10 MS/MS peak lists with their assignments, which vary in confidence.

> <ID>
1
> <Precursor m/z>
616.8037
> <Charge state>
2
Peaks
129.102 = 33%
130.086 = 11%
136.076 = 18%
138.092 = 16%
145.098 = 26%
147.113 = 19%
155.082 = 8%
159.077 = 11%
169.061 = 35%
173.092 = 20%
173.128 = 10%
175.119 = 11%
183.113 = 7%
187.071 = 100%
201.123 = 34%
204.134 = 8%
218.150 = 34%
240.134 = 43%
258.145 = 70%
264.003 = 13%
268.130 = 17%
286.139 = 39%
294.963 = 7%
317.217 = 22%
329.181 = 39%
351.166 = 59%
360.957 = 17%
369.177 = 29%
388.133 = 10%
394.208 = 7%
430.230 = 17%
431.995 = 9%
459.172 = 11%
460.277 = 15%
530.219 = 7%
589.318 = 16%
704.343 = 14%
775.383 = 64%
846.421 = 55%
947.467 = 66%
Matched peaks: {"y1-H2O": 129.10, "y1-NH3": 130.09, "int(TA-CO)": 145.10, "y1": 147.11, "int(TA-H2O)": 155.08, "a2": 159.08, "b2-H2O": 169.06, "int(TA)": 173.09, "b2": 187.07, "y2-NH3": 201.12, "y2": 218.15, "a3": 258.15, "b3-H2O": 268.13, "b3": 286.14, "y3": 317.22, "int(GVTA)": 329.18, "b4-H2O": 369.18, "int(DEE[Methyl])": 388.13, "int(ADEE[Methyl])": 459.17, "y4": 460.28, "y5": 589.32, "y6": 704.34, "y7": 775.38, "y8": 846.42, "y9": 947.47}
Sequences that fit:
- EGVTAADEE[Methyl]VAK (prob. 85%)
Protein: GTPase Der (der, P50743); Measured neutral mass: 1231.593 Da; Residues whose order the peaks leave open: E1-G2

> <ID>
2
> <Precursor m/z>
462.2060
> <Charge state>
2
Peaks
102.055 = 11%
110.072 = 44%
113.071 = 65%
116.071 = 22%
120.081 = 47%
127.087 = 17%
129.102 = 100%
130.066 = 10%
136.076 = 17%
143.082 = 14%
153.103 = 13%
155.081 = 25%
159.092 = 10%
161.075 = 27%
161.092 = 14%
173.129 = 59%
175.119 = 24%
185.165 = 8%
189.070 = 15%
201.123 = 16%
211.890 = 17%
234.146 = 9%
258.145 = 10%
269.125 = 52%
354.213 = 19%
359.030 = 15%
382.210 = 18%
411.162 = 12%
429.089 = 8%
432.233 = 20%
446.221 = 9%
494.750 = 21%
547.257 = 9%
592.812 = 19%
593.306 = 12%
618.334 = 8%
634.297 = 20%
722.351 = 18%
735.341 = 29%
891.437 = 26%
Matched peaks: {"imm. W": 159.09, "a2": 161.08, "y1": 175.12, "b2": 189.07, "y3": 432.23, "y4": 547.26, "y5": 634.30, "y6": 735.34}
Sequences that fit:
- GMTSDWAR (prob. 99%)
Protein: GMP synthase [glutamine-hydrolyzing] (guaA, P29727); Measured neutral mass: 922.397 Da; Residues whose order the peaks leave open: G1-M2, W6-A7

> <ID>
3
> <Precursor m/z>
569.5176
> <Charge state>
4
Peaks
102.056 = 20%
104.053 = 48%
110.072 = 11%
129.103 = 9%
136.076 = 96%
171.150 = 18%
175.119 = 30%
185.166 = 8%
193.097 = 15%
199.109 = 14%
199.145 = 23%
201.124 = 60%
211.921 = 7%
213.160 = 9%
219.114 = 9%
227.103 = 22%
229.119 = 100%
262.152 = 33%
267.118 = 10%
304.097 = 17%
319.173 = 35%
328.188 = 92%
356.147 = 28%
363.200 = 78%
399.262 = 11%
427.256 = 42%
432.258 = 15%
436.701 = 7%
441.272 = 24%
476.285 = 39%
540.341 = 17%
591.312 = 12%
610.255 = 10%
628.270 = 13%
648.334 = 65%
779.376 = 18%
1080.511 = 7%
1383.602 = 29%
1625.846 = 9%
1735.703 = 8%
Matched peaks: {"imm. E": 102.06, "imm. M": 104.05, "imm. Y": 136.08, "int(VV-CO)": 171.15, "y1": 175.12, "int(VI-CO)": 185.17, "int(PE-CO)": 199.11, "int(VV)": 199.15, "a2": 201.12, "int(VI)": 213.16, "int(PE)": 227.10, "b2": 229.12, "y2": 262.15, "int(MGD)": 304.10, "b3": 328.19, "y3": 363.20, "a4": 399.26, "b4": 427.26, "int(EVVI)": 441.27, "y4": 476.29, "b5": 540.34, "y5": 591.31, "y6": 648.33, "y7": 779.38}
Sequences that fit:
- VEVVIPEEYMGDIMGDITSR + a sodium ion in place of a proton (+21.982 Da) (site open) (prob. 90%)
Protein: Elongation factor G (fusA, P80868); Measured neutral mass: 2274.041 Da

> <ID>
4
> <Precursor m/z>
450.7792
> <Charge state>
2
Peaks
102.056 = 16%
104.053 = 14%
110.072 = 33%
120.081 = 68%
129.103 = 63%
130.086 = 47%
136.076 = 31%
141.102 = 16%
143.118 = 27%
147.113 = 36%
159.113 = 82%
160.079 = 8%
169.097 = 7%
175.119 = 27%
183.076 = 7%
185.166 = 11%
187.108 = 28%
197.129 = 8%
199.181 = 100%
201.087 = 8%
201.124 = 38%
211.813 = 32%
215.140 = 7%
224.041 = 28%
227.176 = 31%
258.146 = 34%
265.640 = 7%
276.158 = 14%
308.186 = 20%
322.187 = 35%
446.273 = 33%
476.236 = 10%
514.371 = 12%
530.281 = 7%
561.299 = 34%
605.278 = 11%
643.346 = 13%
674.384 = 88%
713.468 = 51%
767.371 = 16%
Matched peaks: {"imm. E": 102.06, "y1-H2O": 129.10, "y1-NH3": 130.09, "y1": 147.11, "a2": 199.18, "b2": 227.18, "y2-H2O": 258.15, "y2": 276.16, "y3": 446.27, "y4": 561.30, "y5": 674.38}
Sequences that fit:
- LIIDR[Methyl]EK (prob. 85%)
Protein: DNA topoisomerase 1 (topA, P39814); Measured neutral mass: 899.544 Da; Residues whose order the peaks leave open: none

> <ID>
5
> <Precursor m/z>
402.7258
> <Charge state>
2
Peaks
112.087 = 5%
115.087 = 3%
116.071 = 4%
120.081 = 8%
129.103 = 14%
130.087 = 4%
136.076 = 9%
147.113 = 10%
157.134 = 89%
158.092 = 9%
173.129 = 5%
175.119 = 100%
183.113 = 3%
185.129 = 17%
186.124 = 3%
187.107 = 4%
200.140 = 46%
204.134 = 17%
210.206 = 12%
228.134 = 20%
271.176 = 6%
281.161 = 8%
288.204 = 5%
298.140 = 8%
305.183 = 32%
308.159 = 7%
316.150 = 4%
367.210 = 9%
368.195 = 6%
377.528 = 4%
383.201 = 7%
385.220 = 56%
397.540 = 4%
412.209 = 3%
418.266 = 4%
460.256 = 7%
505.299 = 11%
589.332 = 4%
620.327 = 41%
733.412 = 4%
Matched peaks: {"y1-H2O": 129.10, "y1-NH3": 130.09, "y1": 147.11, "a2": 157.13, "b2": 185.13, "y2-H2O": 186.12, "y2-NH3": 187.11, "y2": 204.13, "int(LN[Deamidated]S-H2O)": 298.14, "y3": 305.18, "int(LN[Deamidated]S)": 316.15, "y7 2+": 367.21, "y4": 418.27, "y5": 505.30, "y6": 620.33, "y7": 733.41}
Sequences that fit:
- ALN[Deamidated]SLTGK (prob. 99%)
Protein: Small ribosomal subunit protein uS3 (rpsC, P21465); Measured neutral mass: 803.437 Da; Residues whose order the peaks leave open: none

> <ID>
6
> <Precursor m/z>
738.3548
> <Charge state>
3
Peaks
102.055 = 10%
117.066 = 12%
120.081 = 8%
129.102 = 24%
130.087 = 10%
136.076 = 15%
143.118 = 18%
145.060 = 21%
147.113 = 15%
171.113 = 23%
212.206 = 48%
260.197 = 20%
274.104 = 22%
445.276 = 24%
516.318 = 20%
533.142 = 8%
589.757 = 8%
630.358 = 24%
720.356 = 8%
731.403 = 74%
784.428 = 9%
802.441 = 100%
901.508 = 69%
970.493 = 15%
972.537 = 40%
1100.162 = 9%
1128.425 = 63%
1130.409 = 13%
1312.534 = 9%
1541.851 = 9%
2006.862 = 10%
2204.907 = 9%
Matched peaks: {"imm. E": 102.06, "a2": 117.07, "y1-H2O": 129.10, "y1-NH3": 130.09, "int(AV-CO)": 143.12, "b2": 145.06, "y1": 147.11, "int(AV)": 171.11, "y2": 260.20, "b3": 274.10, "y4": 445.28, "y5": 516.32, "y6": 630.36, "y7": 731.40, "y8-H2O": 784.43, "y8": 802.44, "y9": 901.51, "y19 2+": 970.49, "y10": 972.54, "b11": 1128.43, "b13": 1312.53}
Sequences that fit:
- SGETEDSTIADIAVATNAGQIK with a sodium ion in place of a proton (+21.982 Da); the site is not settled (prob. 90%)
Protein: Enolase (eno, P37869); Measured neutral mass: 2212.043 Da

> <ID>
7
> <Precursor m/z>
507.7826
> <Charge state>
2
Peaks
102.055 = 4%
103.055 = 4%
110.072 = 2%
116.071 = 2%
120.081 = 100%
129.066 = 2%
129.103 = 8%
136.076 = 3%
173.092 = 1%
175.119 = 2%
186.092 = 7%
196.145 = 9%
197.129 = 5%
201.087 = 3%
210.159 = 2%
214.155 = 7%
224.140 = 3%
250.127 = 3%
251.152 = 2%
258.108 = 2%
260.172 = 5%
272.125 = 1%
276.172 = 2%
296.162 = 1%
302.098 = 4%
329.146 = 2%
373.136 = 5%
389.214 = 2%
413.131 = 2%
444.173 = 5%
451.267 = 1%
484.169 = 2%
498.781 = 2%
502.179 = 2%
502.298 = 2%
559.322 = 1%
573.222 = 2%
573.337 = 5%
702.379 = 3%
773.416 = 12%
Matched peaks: {"imm. E": 102.06, "y1": 175.12, "a2": 214.16, "b2-H2O": 224.14, "b3-NH3": 296.16, "y3": 389.21, "precursor-H2O 2+": 498.78, "y4": 502.30, "y5": 573.34, "y6": 702.38, "y7": 773.42}
Sequences that fit:
- QIAEALE[Methyl]AR (prob. 50%)
- QIAEALEAR[Methyl] (prob. 5%)
The doubt is over which residue is modified.
Measured neutral mass: 1013.551 Da

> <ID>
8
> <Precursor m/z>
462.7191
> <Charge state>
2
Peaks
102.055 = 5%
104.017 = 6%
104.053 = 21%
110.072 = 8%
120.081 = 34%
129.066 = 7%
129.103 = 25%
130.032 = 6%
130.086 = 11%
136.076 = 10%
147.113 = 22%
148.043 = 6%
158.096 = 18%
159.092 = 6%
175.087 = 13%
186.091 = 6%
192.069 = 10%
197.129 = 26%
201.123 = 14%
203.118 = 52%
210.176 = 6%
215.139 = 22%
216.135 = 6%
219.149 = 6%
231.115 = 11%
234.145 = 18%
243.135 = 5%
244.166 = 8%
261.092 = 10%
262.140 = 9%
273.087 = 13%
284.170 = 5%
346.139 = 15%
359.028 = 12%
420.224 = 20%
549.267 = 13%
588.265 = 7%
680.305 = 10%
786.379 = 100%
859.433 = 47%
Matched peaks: {"a1": 102.06, "imm. M": 104.05, "y1-H2O": 129.10, "y1-NH3": 130.09, "y1": 147.11, "imm. W": 159.09, "a2": 215.14, "y2-H2O": 216.14, "y2": 234.15, "b2": 243.14, "y3": 420.22, "y4": 549.27, "y5": 680.31}
Sequences that fit:
- EIMEWSK picked at isotope +2 (prob. 90%)
Protein: Homoserine O-acetyltransferase (metAA, P54167); Measured neutral mass: 923.424 Da (M+2 peak); Residues whose order the peaks leave open: E1-I2

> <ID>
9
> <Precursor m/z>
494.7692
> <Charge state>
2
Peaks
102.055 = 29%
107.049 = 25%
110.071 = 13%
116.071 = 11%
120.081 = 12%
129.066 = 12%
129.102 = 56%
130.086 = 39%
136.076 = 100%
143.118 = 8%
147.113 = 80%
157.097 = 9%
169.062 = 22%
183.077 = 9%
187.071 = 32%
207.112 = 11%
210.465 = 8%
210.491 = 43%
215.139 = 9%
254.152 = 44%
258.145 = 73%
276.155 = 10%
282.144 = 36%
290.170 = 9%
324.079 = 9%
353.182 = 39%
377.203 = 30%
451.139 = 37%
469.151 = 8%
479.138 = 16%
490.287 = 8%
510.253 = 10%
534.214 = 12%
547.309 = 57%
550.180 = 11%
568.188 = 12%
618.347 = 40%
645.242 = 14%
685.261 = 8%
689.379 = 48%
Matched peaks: {"a1": 102.06, "int(AG)": 129.07, "y1-H2O": 129.10, "y1-NH3": 130.09, "y1": 147.11, "b2-H2O": 169.06, "b2": 187.07, "int(GLS)": 258.15, "b3-H2O": 282.14, "y2": 290.17, "b4-H2O": 353.18, "y3": 377.20, "y4": 490.29, "y5": 547.31, "y6": 618.35, "y7": 689.38}
Sequences that fit:
- EGIAAGLSE[Methyl]K (prob. 80%)
Measured neutral mass: 987.524 Da

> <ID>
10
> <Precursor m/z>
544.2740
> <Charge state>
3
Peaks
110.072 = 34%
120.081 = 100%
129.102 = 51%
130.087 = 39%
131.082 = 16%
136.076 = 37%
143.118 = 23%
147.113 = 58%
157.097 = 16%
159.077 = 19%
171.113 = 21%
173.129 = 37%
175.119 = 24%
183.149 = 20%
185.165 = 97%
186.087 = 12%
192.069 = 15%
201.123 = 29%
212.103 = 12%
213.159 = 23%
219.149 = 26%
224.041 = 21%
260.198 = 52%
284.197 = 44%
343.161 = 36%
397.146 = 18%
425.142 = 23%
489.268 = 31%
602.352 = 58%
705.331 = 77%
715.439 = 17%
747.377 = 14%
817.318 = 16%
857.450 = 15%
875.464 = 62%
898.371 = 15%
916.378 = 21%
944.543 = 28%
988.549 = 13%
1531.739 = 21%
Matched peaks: {"imm. H": 110.07, "a2": 129.10, "y1-NH3": 130.09, "imm. Y": 136.08, "y1": 147.11, "b2": 157.10, "y2": 260.20, "int(LNN[Deamidated])": 343.16, "int(GDDH)": 425.14, "y4": 489.27, "y5": 602.35, "y6": 715.44, "b9-H2O": 898.37, "b9": 916.38, "y9": 944.54, "y14": 1531.74}
Sequences that fit:
- VGDDHYGTAILNN[Deamidated]LK (prob. 80%)
- VGDDHYGTAILN[Deamidated]NLK (prob. 20%)
The doubt is over which residue is modified.
Protein: Ribokinase (rbsK, P36945); Measured neutral mass: 1629.800 Da

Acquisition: Material from Bacillus subtilis subsp. subtilis str. 168 was analysed. Digestion protease: trypsin. MS instrument: Q Exactive.